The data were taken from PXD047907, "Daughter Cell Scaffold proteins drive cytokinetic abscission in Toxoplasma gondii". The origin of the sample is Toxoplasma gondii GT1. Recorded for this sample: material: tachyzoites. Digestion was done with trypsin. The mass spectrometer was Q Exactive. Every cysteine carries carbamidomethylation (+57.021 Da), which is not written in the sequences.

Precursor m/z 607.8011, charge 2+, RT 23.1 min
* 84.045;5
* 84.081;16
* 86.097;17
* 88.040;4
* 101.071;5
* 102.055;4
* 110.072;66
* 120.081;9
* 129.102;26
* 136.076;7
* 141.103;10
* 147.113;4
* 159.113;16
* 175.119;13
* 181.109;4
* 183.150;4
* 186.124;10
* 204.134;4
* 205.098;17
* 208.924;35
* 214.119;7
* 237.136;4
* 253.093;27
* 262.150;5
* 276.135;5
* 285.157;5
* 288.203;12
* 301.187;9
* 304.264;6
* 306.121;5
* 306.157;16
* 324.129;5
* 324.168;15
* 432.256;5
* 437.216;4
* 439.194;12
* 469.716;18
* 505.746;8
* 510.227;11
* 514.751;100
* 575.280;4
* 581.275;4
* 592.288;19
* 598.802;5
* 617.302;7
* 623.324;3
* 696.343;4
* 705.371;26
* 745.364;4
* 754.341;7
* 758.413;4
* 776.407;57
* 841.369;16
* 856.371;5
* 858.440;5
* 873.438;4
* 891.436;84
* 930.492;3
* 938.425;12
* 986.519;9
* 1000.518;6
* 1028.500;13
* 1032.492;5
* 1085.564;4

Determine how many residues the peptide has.
It contains 11 residues.

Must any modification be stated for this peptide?
No, none.

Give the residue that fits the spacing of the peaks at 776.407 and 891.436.
The gap equals 115.029 and corresponds to aspartate (D), which has a residue mass of 115.027.

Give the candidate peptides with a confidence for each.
{"SVHDALCAVSR": "very high"}

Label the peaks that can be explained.
86.097 → immonium L/I
88.040 → immonium D
110.072 → immonium H
159.113 → a2
175.119 → y1
237.136 → internal-VH
253.093 → internal-HD
262.150 → y2
306.157 → b3-H2O
324.129 → internal-HDA
324.168 → b3
432.256 → y4
437.216 → y8-H2O++
439.194 → b4
505.746 → y9-H2O++
510.227 → b5
514.751 → y9++
592.288 → y5
598.802 → precursor-H2O++
623.324 → b6
705.371 → y6
776.407 → y7
891.436 → y8
1028.500 → y9

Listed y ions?
y1, y2, y4, y5, y6, y7, y8 and y9.

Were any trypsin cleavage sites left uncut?
No site was missed.

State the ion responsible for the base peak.
The annotation at m/z 514.751 is y9++, which stands for the last 9 residues (HDALCAVSR), charge 2+.

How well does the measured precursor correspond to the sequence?
By calculation the m/z is 607.8010, which means an error of +0.2 ppm.